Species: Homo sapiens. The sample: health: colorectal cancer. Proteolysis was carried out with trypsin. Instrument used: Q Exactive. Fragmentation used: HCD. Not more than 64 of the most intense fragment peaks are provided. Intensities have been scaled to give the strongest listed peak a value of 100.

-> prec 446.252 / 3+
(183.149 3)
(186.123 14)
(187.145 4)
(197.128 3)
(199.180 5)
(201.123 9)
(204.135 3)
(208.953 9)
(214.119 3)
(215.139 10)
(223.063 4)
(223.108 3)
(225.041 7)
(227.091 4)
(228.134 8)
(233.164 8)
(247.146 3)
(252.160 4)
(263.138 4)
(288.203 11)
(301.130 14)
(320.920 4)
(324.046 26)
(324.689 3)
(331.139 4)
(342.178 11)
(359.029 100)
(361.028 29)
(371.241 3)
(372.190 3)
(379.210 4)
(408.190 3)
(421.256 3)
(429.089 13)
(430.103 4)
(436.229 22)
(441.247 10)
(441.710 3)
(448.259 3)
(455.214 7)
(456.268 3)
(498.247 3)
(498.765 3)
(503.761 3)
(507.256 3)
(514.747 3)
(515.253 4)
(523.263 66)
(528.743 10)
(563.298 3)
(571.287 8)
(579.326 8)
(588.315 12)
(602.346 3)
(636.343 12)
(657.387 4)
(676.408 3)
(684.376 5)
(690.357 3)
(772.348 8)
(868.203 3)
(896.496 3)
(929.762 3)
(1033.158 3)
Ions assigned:
y(3) 379.210
y(4) 436.229
y(5) 523.263
y(6) 636.343
y(8) 896.496
b(2) 214.119
b(3) 342.178
b(4) 441.247
b(5) 588.315
b(5)-NH3 571.287
b(6)-NH3 684.376
a(2) 186.123
Suggested sequence: NVQVFLISGGFR - 0.99
Mods: none | Cleavages seen: 8 of 11 | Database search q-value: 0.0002 | Protein match: Phosphoserine phosphatase (PSPH, P78330) | Observed mass: 1335.734 Da